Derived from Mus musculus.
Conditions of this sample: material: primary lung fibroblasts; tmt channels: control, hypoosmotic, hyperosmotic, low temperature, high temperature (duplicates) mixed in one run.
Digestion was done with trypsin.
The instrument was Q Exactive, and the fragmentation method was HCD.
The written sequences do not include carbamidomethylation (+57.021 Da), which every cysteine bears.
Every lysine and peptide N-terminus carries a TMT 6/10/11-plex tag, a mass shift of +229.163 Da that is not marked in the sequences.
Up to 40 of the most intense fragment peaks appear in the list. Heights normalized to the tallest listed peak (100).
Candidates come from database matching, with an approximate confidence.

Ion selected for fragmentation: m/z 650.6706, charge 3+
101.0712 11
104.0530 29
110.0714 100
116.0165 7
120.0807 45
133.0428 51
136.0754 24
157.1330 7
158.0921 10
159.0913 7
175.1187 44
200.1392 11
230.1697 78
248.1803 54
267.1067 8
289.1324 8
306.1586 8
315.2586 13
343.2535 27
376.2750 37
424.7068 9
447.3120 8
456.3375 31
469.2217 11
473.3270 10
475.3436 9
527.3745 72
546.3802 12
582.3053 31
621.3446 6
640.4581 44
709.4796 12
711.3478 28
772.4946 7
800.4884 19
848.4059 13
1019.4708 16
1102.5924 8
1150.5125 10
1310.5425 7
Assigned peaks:
104.05 → immonium M
110.07 → immonium H
133.04 → immonium C(cam)
136.08 → immonium Y
158.09 → y1-17
175.12 → y1
230.17 → intact tag
267.11 → internal-HE
289.13 → y2-17
306.16 → y2
315.26 → a1
343.25 → b1
424.71 → y6^2
456.34 → b2
469.22 → y3
527.37 → b3
582.31 → y4
640.46 → b4
711.35 → y5
772.49 → a5
800.49 → b5
848.41 → y6
1019.47 → y8
1102.59 → b8
1150.51 → y9
1310.54 → y10
Top candidate: ILALCMGNHELYMR (99%)
PTMs: only the fixed ones
Elemental formula: C82[13C]4H141N22[15N]O22S3
Error: +0.6 ppm
Bond coverage: 12 of 13
Stretches of unproven order: G7-N8